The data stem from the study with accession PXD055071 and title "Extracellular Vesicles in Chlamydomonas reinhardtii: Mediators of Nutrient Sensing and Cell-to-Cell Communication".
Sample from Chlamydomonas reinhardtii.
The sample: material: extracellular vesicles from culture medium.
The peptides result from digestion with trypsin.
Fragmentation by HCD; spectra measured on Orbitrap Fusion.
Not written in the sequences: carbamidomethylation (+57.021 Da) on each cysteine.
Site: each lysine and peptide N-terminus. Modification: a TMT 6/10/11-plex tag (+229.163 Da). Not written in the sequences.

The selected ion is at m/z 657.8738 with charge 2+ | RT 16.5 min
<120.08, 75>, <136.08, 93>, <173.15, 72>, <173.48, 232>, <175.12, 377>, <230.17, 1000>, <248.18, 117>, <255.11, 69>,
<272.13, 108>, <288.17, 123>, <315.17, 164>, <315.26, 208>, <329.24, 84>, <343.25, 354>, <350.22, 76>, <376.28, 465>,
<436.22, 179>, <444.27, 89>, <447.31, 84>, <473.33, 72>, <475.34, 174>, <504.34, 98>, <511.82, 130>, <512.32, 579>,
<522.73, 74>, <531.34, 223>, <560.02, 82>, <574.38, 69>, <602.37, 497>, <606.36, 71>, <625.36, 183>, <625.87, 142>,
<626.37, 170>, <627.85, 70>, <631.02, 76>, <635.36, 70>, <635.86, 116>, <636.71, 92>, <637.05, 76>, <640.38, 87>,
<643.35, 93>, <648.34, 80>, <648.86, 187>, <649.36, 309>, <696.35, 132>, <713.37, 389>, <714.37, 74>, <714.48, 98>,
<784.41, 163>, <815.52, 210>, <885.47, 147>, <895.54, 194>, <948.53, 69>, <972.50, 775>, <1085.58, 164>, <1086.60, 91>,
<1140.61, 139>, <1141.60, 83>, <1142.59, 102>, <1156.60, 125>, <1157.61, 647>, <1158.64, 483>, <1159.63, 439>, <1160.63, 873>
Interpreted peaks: y1 175.12, whole tag 230.17, y2-NH3 272.13, a1 315.26, b1 343.25, b3 531.34, a4 574.38, b4 602.37, precursor-H2O^2 648.86, precursor-NH3^2 649.36, y6-NH3 696.35, y6 713.37, y7 784.41, y8 885.47, b7 895.54, y9 972.50, b9 1140.61
Ranking:
- ISTAPPVMNR: 99%
Modifications: only the fixed ones | Elemental formula: C54[13C]4H100N15[15N]O16S | Theoretical neutral mass: 1313.7328 Da | Precursor mass error: +0.2 ppm | Matched intensity: 40% | Bond coverage: 6 of 9 | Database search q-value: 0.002 | Protein match: ATP-dependent Clp protease proteolytic subunit (CHLRE_14g619100v5, A0A2K3CXW8) | Taxon: Chlamydomonas reinhardtii